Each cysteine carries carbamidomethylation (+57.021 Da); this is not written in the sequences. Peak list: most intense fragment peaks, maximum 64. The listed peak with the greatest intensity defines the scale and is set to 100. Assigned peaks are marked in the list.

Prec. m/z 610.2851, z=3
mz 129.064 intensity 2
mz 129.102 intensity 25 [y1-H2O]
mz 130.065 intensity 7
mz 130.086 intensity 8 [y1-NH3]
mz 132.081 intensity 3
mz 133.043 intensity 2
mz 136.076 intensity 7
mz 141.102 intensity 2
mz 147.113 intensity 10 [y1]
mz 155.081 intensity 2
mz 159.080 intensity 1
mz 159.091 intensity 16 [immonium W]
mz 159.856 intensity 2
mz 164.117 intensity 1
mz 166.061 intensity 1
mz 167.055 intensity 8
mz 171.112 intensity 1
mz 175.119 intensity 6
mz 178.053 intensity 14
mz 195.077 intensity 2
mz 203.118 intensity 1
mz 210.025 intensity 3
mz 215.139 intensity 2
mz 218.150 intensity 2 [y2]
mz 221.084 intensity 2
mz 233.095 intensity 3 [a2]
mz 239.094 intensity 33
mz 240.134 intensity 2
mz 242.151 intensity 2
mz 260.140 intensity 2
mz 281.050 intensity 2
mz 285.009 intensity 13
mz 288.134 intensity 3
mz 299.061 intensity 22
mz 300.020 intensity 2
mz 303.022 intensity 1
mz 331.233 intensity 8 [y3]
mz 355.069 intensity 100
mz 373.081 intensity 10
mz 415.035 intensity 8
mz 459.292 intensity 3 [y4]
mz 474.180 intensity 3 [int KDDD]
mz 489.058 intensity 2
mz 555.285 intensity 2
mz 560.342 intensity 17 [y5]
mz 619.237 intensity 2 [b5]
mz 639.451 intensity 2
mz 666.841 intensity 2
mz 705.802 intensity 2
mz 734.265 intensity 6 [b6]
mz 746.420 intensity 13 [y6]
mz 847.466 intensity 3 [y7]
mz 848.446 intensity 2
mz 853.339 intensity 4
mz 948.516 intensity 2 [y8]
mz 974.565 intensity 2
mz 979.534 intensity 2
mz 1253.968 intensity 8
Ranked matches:
* MEKDDDFTTWTQLAK	99%
Theoretical neutral mass: 1827.8349 Da
Share of listed intensity explained: 29%
Bond coverage: 10 of 14
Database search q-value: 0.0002
Neutral mass: 1827.833 Da

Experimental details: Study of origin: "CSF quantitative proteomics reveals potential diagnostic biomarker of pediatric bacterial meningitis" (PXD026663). Sampled organism(s): Homo sapiens. Recorded for this sample: material: cerebrospinal fluid. Cleavage enzyme: trypsin. The spectra were recorded on Q Exactive. Charge deconvolution was applied to those fragments whose charge was readable.